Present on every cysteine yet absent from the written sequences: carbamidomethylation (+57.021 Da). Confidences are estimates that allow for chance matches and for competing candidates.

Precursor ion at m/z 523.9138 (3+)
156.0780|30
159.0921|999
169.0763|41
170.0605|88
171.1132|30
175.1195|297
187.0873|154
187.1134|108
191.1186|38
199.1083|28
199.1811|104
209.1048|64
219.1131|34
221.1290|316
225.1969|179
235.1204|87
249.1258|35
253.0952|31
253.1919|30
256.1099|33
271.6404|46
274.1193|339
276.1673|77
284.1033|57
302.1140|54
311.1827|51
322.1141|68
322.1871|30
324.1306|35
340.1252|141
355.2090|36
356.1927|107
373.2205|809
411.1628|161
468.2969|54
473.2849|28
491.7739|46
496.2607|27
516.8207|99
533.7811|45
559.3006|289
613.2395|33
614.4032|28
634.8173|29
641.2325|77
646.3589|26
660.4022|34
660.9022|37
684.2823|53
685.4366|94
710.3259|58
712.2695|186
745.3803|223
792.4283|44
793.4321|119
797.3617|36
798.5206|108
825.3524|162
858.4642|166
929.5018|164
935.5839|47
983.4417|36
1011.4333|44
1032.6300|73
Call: DWSDHALWWPTR [near certain, 99%]
Elemental formula: C74H96N20O19; Monoisotopic mass: 1568.7161 Da; Error: +2.2 ppm; Backbone bonds with an ion: 9 of 11; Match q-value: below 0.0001; Observed mass: 1568.720 Da
Ions assigned:
y1 175.1195
y2 276.1673
y3 373.2205
y3++ 187.1134
y4 559.3006
y5 745.3803
y6 858.4642
y7 929.5018
y8++ 533.7811
y10++ 634.8173
b2 302.1140
b5 641.2325
b6 712.2695
b7 825.3524
b8 1011.4333
y3-H2O 355.2090
y3-NH3 356.1927
y4-NH3++ 271.6404
b2-H2O 284.1033
a2 274.1193
a5 613.2395
a7 797.3617
a8 983.4417
int. PT-CO 171.1132
int. PT 199.1083
int. HA 209.1048
int. DH 253.0952
int. SDH-H2O 322.1141
int. HAL 322.1871
int. DHA 324.1306
int. SDH 340.1252
int. SDHA 411.1628
imm(W) 159.0921

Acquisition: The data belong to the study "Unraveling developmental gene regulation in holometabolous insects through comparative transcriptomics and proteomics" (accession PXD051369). Organism(s): Bombyx mori. Recorded for this sample: material: whole animal; time: pupa, day 3 post-pupation; stage: pupa. Digest: trypsin. These are HCD spectra acquired on Orbitrap Exploris 480.